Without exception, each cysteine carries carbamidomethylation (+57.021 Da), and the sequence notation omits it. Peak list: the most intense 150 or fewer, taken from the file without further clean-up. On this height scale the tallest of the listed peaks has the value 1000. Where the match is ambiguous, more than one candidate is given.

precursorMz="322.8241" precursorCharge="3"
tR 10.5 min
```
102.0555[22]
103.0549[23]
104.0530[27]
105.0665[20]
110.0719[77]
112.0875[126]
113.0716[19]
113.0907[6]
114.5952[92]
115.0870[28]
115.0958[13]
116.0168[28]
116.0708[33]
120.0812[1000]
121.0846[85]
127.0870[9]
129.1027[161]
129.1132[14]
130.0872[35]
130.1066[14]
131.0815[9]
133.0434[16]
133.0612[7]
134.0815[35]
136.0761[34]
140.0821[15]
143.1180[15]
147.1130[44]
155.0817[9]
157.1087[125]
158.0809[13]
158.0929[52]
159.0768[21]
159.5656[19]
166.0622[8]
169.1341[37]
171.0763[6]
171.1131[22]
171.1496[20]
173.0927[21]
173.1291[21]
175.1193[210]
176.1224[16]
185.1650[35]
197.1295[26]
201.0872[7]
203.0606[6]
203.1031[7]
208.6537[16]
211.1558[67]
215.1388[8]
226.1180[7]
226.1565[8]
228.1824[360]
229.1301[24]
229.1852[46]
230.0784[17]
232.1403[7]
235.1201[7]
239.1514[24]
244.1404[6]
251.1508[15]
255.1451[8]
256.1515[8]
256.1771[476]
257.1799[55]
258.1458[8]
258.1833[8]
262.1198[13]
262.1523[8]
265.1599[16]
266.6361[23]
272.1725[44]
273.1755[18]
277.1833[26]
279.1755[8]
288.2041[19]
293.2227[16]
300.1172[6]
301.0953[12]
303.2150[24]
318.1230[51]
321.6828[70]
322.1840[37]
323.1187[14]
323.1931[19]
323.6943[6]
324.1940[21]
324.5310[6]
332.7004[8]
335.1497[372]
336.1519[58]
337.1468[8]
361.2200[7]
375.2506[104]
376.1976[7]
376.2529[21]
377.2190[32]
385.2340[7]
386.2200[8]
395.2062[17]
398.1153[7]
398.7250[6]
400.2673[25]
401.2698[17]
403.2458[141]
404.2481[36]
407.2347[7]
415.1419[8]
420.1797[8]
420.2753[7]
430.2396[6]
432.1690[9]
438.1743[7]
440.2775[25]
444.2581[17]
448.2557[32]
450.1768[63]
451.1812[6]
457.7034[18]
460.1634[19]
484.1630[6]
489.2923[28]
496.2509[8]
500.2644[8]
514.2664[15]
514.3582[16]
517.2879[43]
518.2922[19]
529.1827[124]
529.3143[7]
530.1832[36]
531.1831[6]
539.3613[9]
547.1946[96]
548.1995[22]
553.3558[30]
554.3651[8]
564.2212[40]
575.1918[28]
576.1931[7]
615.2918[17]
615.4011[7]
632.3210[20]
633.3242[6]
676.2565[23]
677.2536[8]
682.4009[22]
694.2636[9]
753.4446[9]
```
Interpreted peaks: 175.1193 y1; 335.1497 y2; 450.1768 y3; 564.2212 y4; 256.1771 b2; 403.2458 b3; 517.2879 b4; 632.3210 b5; 157.1087 y1-H2O; 158.0929 y1-NH3; 318.1230 y2-NH3; 159.5656 y2-NH3^2; 432.1690 y3-H2O; 547.1946 y4-NH3; 694.2636 y5-NH3; 239.1514 b2-NH3; 385.2340 b3-H2O; 386.2200 b3-NH3; 500.2644 b4-NH3; 615.2918 b5-NH3; 129.1132 a1; 228.1824 a2; 375.2506 a3; 489.2923 a4; 230.0784 ND internal; 262.1198 FN internal; 112.0875 imm(R-NH3); 120.0812 imm(F); 133.0434 imm(C(cam)); 113.0907 imm(R-NH3) iso1; 121.0846 imm(F) iso1; 176.1224 y1 iso1; 229.1852 a2 iso1; 257.1799 b2 iso1; 258.1833 b2 iso2; 336.1519 y2 iso1; 376.2529 a3 iso1; 404.2481 b3 iso1; 451.1812 y3 iso1; 518.2922 b4 iso1; 548.1995 y4-NH3 iso1; 633.3242 b5 iso1
Suggested sequence: RVFNDCR - 99%
Formula: C39H63N15O12S
Error: +0.3 ppm
Share of listed intensity explained: 63%
Bond coverage: 5 of 6
Precursor neutral mass: 965.450 Da
Residues the ladder does not order: R1-V2

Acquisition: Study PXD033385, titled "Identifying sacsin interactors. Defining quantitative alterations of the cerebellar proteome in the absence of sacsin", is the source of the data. Species listed for the study: Homo sapiens and Mus musculus. Digestion enzyme: trypsin. Note that fragmentation was by HCD.